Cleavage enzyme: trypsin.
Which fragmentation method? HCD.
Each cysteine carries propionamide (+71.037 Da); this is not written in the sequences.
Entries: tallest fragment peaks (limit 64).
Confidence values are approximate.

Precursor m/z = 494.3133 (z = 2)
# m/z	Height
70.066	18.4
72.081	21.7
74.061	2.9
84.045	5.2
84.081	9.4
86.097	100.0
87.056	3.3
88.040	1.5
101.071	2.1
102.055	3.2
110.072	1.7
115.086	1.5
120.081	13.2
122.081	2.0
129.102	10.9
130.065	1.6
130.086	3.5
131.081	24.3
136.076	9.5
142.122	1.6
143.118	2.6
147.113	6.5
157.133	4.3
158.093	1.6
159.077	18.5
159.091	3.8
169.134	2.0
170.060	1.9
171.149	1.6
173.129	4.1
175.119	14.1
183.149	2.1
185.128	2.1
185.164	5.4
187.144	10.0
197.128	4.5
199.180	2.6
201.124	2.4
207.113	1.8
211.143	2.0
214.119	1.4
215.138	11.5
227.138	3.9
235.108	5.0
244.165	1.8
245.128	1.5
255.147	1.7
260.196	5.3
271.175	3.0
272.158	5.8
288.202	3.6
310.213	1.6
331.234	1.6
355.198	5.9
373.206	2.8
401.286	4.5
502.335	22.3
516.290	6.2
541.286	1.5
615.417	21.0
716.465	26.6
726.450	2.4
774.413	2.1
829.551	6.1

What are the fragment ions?
74.061 imm. T, 86.097 imm. L/I, 131.081 a2, 157.133 AL-CO internal, 158.093 y1-NH3, 159.077 b2, 175.119 y1, 185.128 AL internal, 187.144 LT-CO internal, 197.128 LT-H2O internal, 215.138 LT internal, 244.165 a3, 271.175 y2-NH3, 272.158 b3, 288.202 y2, 355.198 b4-H2O, 373.206 b4, 401.286 y3, 502.335 y4, 615.417 y5, 716.465 y6, 829.551 y7

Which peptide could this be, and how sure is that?
SALTITLLR, 0.99

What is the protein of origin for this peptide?
Acetyl-CoA carboxylase (PANT1444_LOCUS14218, A0A7S0HNJ0, Phaeocystis antarctica), residues 1029 to 1037 (other genes whose proteins hold it: 1).